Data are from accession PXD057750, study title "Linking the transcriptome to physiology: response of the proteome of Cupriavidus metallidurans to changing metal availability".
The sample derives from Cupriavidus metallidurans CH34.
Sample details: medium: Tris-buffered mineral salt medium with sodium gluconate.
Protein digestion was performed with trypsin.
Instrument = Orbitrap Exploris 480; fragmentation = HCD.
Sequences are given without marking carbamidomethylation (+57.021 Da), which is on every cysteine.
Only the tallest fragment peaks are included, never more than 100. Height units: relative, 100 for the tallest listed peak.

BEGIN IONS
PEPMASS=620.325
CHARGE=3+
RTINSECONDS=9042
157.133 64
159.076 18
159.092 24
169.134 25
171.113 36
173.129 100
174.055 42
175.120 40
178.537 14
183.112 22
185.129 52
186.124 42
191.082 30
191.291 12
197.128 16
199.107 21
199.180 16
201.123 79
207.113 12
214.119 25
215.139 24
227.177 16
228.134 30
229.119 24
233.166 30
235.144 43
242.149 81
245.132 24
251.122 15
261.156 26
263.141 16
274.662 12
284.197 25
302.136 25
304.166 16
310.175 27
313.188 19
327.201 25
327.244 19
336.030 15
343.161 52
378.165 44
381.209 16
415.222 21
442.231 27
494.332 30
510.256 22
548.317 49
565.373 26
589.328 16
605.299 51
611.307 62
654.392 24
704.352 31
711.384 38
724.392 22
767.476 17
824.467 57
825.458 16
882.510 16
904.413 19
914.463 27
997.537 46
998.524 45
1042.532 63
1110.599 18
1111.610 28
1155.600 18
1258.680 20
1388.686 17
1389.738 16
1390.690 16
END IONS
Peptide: VYDINVLGAW(+3.99)LTEAYK, probability 90%
From protein: ABC-type transporter, auxilary periplasmic component involved in toluene tolerance (ttg2D, Q1LI99) | Precursor neutral mass: 1857.953 Da | Residues the ladder does not order: V1-Y2, I4-N5, G8-A9, Y15-K16
Fragment assignments: y2 (310.175), y3 (381.209), y4 (510.256), y5 (611.307), y6 (724.392), y7 (914.463), y9 (1042.532), y10 (1155.600), b2 (263.141), b3 (378.165), b5 (605.299), b6 (704.352), b2-H2O (245.132), a2 (235.144), internal LGA (242.149), internal TEA (302.136), internal INV (327.201), internal DIN (343.161), internal LTEA (415.222), internal DINV (442.231), immonium W (159.092)